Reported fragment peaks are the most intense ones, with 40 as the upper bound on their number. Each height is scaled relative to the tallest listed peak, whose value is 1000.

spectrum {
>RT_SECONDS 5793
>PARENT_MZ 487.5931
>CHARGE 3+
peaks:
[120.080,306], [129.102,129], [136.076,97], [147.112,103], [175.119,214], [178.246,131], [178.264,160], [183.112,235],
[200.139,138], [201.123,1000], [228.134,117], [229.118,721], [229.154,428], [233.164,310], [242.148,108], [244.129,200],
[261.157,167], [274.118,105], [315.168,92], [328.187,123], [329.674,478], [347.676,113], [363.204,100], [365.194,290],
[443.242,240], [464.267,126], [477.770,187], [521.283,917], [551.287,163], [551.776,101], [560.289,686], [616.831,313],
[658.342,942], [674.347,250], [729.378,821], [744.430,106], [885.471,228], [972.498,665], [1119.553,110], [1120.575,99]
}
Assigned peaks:
- 201.123: a2
- 658.342: y6
- 521.283: y5
- 729.378: y7
- 229.118: b2
- 560.289: y11++
- 972.498: y10
- 329.674: y6++
- 616.831: y12++
- 120.080: Imm-F
- 365.194: y7++
- 674.347: y13++
- 443.242: y9++
- 885.471: y9
- 175.119: y1
- 244.129: SGV internal
- 551.287: y11-H2O++
- 464.267: y4
- 228.134: GVA internal
- 551.776: y11-NH3++
- 315.168: SGVA internal
Suggested sequence: LDLFSGVAHGFAAR
Estimated confidence: 99%
Could also be: none in contention
Mods: none
Formula: C67H101N19O18
Monoisotopic mass: 1459.7572 Da
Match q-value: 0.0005
Neutral mass: 1459.757 Da
Specificity: one end was not made by the enzyme

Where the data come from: Proteins were proteolysed with trypsin. Fragment ions were generated by HCD.